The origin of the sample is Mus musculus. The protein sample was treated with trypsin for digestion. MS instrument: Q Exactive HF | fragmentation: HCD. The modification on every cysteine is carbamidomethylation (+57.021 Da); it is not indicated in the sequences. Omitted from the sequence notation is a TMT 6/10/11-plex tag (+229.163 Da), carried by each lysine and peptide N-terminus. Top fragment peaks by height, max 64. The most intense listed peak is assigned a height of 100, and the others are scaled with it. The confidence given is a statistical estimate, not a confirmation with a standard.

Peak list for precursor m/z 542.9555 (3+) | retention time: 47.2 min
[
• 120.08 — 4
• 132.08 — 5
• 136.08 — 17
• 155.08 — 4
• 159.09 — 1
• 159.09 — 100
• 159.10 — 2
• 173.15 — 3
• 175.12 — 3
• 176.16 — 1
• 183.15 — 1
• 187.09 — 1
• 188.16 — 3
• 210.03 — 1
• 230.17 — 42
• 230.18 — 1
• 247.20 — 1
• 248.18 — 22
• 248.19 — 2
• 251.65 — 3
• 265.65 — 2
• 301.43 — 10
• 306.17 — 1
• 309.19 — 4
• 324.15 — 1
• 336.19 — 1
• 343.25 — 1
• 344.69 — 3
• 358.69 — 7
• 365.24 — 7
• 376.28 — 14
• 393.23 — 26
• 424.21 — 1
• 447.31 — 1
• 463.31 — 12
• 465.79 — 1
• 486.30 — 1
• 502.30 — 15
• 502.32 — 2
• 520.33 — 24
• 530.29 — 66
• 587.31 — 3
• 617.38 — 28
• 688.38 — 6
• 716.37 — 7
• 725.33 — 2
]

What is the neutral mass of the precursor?
1625.845 Da, i.e. (m/z − 1.00728) × 3.

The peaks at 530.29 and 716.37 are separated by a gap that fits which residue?
The match is tryptophan (W): gap 186.08, residue mass 186.08.

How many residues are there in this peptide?
9 residues.

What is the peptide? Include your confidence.
YHWMYPGSK (99%)

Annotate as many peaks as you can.
136.08 [imm(Y)] | 155.08 [int(PG)] | 159.09 [imm(W)] | 230.17 [intact tag] | 265.65 [b2 2+] | 309.19 [y4 2+] | 324.15 [int(HW)] | 358.69 [b3 2+] | 365.24 [a1] | 376.28 [y1] | 393.23 [b1] | 424.21 [b4 2+] | 463.31 [y2] | 502.30 [a2] | 502.32 [y3-H2O] | 520.33 [y3] | 530.29 [b2] | 617.38 [y4] | 688.38 [a3] | 716.37 [b3]

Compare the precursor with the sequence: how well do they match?
m/z calculated: 542.9549. Resulting error: +1.0 ppm.

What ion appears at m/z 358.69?
You are looking at b3 2+ at m/z 358.69, which corresponds to the first 3 residues (YHW), charge 2+.

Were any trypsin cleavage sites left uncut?
None.

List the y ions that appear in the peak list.
y1, y2, y3 and y4.